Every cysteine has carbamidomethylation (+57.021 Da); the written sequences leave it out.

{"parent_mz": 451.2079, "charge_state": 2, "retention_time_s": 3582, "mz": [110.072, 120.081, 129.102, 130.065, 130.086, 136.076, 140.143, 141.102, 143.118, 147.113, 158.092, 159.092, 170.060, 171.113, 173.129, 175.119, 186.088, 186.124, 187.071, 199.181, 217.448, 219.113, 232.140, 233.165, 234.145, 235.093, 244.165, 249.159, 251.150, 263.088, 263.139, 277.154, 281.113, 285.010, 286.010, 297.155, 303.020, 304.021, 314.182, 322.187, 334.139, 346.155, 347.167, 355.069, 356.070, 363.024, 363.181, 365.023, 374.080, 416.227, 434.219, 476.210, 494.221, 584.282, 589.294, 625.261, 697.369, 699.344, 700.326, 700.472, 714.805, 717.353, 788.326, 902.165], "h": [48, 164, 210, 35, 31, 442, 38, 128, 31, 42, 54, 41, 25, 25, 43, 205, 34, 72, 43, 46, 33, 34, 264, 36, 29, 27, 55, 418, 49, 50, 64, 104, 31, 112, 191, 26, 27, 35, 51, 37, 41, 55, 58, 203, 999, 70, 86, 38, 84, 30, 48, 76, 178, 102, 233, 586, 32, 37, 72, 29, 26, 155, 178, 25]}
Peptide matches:
  LYMMMGR (0.99)
PTMs: none; Formula: C38H64N10O9S3; Error: -0.8 ppm; Backbone bonds with an ion: 6 of 6; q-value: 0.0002; Protein match: Ribosome assembly protein 1 (A0A0F7SIE8); Protein positions: 594-600; Taxon: Phaffia rhodozyma; Order not shown by the fragments: none
Identified fragments: 625.26 y5, 136.08 imm Y, 249.16 a2, 232.14 y2, 175.12 y1, 788.33 y6, 494.22 y4, 277.15 b2, 363.18 y3, 476.21 y4-18, 346.16 y3-17, 158.09 y1-17

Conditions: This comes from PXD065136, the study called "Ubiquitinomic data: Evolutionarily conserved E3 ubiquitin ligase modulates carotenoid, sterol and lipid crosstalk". The material is from Phaffia rhodozyma. The sample: strain: CBS 6938; genotype: wild type; material: cells; time: 12 h culture; extract: K-ε-GG ubiquitin remnant peptide enrichment. Protease for the digest: trypsin. The mass spectrometer used was Q Exactive HF-X, with HCD as the fragmentation method.